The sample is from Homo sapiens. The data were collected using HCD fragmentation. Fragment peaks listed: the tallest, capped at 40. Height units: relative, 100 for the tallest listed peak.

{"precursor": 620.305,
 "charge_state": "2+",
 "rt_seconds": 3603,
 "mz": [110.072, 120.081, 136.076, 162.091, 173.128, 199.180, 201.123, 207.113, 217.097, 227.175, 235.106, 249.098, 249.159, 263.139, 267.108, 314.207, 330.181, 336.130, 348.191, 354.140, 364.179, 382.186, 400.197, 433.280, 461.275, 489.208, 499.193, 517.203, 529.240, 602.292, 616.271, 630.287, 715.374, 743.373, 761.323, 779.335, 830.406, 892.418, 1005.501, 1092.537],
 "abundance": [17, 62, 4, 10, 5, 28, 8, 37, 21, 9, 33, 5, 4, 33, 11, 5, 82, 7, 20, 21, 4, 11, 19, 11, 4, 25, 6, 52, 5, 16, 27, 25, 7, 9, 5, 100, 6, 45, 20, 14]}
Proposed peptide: FSLIYSEHPF (secure, 99%)
Molecular formula: C61H82N12O16 | Explained intensity: 86% | Protein match: Trehalase (TREH, O43280) | Protein's organism: Homo sapiens | Neutral mass: 1238.595 Da
Assignments: 110.072 [Imm-H] | 120.081 [Imm-F] | 136.076 [Imm-Y] | 173.128 [int SL-CO] | 199.180 [int LI-CO] | 201.123 [int SL] | 207.113 [a(2)] | 217.097 [b(2)-H2O] | 227.175 [int LI] | 235.106 [b(2)] | 249.098 [int EH-H2O] | 263.139 [y(2)] | 267.108 [int EH] | 314.207 [int SLI] | 330.181 [b(3)-H2O] | 336.130 [int SEH-H2O] | 348.191 [b(3)] | 354.140 [int SEH] | 382.186 [y(3)-H2O] | 400.197 [y(3)] | 433.280 [a(4)] | 461.275 [b(4)] | 517.203 [int YSEH] | 529.240 [y(4)] | 616.271 [y(5)] | 761.323 [y(6)-H2O] | 779.335 [y(6)] | 892.418 [y(7)] | 1005.501 [y(8)] | 1092.537 [y(9)]